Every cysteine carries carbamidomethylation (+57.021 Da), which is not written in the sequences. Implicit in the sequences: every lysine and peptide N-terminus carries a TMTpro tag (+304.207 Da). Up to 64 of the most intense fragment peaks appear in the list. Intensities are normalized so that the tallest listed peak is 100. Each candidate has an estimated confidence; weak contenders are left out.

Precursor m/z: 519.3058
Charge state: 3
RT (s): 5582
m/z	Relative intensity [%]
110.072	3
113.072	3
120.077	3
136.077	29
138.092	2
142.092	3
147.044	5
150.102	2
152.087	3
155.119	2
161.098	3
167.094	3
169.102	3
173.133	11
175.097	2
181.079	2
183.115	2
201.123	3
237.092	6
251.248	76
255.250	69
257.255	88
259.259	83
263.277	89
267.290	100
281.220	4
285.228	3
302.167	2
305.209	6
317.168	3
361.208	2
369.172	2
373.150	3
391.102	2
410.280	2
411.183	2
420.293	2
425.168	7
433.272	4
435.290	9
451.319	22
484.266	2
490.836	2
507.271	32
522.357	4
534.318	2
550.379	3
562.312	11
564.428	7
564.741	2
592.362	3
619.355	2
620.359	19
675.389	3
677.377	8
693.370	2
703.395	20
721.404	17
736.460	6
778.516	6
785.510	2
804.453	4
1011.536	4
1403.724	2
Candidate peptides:
1. SDLTVDAVK, 0.90
Precursor mass error: -10.2 ppm; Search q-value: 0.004
Explained peaks:
| m/z | ion |
|---|---|
| 451.32 | y1 |
| 507.27 | b2 |
| 550.38 | y2 |
| 592.36 | a3 |
| 620.36 | b3 |
| 703.40 | b4-H2O |
| 721.40 | b4 |
| 736.46 | y4 |

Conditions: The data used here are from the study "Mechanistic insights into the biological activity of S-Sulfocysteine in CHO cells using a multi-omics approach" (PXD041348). The sample was prepared from Cricetulus griseus. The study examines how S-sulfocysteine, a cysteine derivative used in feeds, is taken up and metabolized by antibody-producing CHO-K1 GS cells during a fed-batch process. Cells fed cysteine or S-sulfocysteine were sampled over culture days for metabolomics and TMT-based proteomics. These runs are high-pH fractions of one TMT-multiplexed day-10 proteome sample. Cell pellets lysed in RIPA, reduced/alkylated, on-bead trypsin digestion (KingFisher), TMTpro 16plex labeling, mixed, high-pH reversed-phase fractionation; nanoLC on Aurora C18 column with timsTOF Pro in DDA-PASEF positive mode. Conditions of this sample: run type: fraction series; strain: CHO-K1 GS; material: cells; extract: tryptic peptides, high pH reversed-phase fraction; fraction: fraction 2. Digestion was done with trypsin. Spectrometer: timsTOF Pro.